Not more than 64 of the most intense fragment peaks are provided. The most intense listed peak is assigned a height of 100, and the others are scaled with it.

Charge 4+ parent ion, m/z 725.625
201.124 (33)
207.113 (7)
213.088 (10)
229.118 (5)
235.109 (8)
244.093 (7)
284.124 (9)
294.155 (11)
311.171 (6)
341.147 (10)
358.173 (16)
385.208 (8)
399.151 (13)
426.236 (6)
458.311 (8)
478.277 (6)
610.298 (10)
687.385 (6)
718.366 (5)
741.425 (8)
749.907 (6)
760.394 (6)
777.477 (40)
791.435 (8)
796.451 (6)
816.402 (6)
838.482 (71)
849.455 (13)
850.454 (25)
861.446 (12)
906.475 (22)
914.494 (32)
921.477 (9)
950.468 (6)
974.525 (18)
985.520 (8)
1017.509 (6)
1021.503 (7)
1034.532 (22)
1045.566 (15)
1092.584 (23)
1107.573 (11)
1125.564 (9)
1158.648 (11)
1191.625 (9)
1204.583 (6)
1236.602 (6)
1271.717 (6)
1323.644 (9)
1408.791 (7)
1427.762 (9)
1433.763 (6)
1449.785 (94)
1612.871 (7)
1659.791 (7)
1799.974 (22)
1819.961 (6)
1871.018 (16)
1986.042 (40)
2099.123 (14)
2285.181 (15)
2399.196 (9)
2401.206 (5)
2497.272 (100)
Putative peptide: TVTTPDADLDASTLAHTLTHPPADAVLR
Assignment confidence: fairly high, 90%
Elemental formula: C125H203N35O44; Share of listed intensity explained: 40%; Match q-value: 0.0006; Residues whose order the peaks leave open: T1-V2, P5-D6, S12-L14, H16-H20, P22-D24, A25-R28
Ion assignments:
201.124 b2
284.124 internal-PDA
385.208 b4-18
399.151 internal-PDAD
458.311 y4
741.425 y7
749.907 y14^2
838.482 y8
1107.573 y21^2
1191.625 y23-18^2
1427.762 y13
1799.974 y17
1871.018 y18
1986.042 y19
2099.123 y20
2285.181 y22
2497.272 y24

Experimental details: Sample species: Danio rerio. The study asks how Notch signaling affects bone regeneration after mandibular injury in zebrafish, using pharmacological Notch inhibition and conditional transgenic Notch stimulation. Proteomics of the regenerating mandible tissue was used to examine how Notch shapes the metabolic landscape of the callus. Conditions of this sample: material: regenerating mandible tissue. Enzymatic digestion was performed using trypsin. The instrument used was Q Exactive HF. Note that fragments of known charge are reported as if singly charged.